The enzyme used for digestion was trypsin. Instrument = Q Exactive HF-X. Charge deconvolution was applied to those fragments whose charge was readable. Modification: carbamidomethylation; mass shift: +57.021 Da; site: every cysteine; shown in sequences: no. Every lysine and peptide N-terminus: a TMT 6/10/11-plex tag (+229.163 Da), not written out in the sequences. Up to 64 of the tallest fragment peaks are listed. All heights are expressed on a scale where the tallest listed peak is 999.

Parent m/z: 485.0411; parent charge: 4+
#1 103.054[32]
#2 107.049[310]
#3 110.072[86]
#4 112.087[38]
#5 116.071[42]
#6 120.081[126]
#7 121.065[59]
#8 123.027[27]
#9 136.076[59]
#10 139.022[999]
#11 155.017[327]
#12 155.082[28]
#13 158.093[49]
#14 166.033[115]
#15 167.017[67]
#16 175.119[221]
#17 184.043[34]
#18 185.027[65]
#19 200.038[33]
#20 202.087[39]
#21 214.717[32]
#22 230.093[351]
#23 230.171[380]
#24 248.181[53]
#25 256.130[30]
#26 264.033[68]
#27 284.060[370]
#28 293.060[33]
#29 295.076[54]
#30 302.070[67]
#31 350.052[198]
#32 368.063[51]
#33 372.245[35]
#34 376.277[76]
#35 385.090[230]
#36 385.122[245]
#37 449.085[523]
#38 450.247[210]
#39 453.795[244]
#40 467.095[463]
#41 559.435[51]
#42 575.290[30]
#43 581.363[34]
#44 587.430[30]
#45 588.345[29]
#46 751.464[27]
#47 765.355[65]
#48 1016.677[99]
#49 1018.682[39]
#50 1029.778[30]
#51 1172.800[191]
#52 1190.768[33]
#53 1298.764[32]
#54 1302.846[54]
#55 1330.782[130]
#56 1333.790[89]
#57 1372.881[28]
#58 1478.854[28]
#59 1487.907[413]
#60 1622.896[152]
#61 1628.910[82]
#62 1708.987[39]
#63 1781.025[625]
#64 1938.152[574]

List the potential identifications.
KLKDEADFQR
ID confidence: firm, 98%

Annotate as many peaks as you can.
1487.91 b7, 230.17 cleaved tag, 175.12 y1, 450.25 y3, 1172.80 b4, 120.08 imm(F), 765.36 y6, 559.44 a1, 158.09 y1-NH3, 112.09 imm(R-NH3), 587.43 b1, 1029.78 a3, 588.35 b9³⁺, 1372.88 b6

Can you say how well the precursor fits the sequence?
Calculated m/z 485.0410 implies an error of +0.1 ppm.

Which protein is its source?
USP6 N-terminal-like protein (USP6NL, Q92738), residues 442 to 451.

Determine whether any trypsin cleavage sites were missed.
2, namely after K1 and K3.